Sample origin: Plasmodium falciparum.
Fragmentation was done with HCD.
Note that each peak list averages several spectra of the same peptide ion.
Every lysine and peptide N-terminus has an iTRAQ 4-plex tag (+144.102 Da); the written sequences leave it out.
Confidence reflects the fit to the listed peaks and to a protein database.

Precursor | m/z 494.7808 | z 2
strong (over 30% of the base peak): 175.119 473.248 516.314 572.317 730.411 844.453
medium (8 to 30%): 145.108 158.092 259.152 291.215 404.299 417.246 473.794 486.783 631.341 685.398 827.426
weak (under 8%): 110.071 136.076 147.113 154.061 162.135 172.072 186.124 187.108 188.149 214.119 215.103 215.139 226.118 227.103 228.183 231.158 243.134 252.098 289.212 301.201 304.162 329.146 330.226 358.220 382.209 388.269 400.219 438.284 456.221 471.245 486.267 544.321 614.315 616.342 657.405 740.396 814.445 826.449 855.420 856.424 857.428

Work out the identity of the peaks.
- 175.119: y1
- 304.162: y2
- 417.246: y3
- 516.314: y4
- 631.341: y5
- 730.411: y6
- 259.152: b1
- 358.220: b2
- 473.248: b3
- 572.317: b4
- 685.398: b5
- 814.445: b6
- 158.092: y1-NH3
- 400.219: y3-NH3
- 614.315: y5-NH3
- 456.221: b3-NH3
- 231.158: a1
- 330.226: a2
- 544.321: a4
- 657.405: a5
- 486.267: precursor-NH3++
- 187.108: int. VD-CO
- 215.103: int. VD
- 215.139: int. LE-CO
- 243.134: int. LE
- 145.108: cleaved tag

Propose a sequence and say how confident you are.
NVDVLER [near certain, 99%]